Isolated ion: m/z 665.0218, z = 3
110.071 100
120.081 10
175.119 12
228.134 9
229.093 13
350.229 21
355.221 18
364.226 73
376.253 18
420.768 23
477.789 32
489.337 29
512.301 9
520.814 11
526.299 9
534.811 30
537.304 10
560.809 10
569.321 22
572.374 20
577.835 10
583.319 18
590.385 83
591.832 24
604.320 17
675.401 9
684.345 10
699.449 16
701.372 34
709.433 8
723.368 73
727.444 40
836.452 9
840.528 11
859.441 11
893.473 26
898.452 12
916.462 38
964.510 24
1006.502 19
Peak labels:
m/z 120.081: imm F
m/z 175.119: y1
m/z 228.134: internal GIG
m/z 537.304: b2
m/z 604.320: y5
m/z 684.345: y6-NH3
m/z 701.372: y6
m/z 723.368: b4
m/z 836.452: b5
m/z 859.441: y8
m/z 893.473: b6
m/z 898.452: y9-H2O
m/z 916.462: y9
m/z 964.510: b7
Proposed peptide: [TMTpro]-TMEGIGAIGGTPPAFNR - 99%
Chemical formula: C81[13C]7H142N22[15N]2O26S
Mass error: +0.6 ppm
Matched intensity: 30%
Protein match: Non-POU domain-containing octamer-binding protein (NONO, Q15233)
Protein positions: 440-456
Order taken from the database: T1-M2, E3-G4, G10-T11, P13-N16

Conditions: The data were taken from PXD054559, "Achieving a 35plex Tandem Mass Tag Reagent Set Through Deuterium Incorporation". Species sampled: Homo sapiens. Recorded for this sample: material: cells. Enzyme: trypsin. Fragmentation by HCD.